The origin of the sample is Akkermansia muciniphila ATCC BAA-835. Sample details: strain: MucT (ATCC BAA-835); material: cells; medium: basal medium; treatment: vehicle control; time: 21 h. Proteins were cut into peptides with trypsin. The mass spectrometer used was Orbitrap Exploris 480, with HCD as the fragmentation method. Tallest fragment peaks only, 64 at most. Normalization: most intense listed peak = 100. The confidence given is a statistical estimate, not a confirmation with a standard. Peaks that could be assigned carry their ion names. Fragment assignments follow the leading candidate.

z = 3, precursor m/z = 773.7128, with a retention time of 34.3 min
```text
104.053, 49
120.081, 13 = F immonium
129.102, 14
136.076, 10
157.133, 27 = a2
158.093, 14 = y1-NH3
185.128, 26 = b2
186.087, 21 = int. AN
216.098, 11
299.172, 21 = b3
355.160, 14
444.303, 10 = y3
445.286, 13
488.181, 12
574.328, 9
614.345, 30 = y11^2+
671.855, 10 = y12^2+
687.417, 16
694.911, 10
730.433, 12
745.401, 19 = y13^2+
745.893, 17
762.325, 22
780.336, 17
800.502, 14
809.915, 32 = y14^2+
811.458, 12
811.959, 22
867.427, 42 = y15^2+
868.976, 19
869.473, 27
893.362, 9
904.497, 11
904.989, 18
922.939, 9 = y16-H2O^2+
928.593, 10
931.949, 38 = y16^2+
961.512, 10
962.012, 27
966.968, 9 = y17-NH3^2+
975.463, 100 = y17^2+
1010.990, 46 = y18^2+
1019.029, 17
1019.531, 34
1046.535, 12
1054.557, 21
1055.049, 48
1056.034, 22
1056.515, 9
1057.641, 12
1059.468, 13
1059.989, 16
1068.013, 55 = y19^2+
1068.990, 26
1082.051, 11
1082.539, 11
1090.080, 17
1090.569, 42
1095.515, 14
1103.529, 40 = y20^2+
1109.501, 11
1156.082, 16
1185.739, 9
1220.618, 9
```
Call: IANASEDEFDEQGAAVLDRLR, 0.99
Chemical formula: C97H155N29O37 | Monoisotopic mass: 2318.1139 Da | Precursor mass error: +1.2 ppm | Share of listed intensity explained: 42% | Cleavages seen: 11 of 20 | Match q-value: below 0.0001 | Source protein: Uncharacterized protein (Amuc_1910, B2UNK8) | Taxon: Akkermansia muciniphila
Probable second peptide in the scan: QSTMGFGAMAADNADYAAMKEKILEAARK, 4+, precursor 773.13. Ions: 216.10 = b2 | 445.29 = y4 | 574.33 = y5 | 687.42 = y6 | 780.34 = b8 | 800.50 = y7 | 928.59 = y8 | 1057.64 = y9 | 1185.74 = y10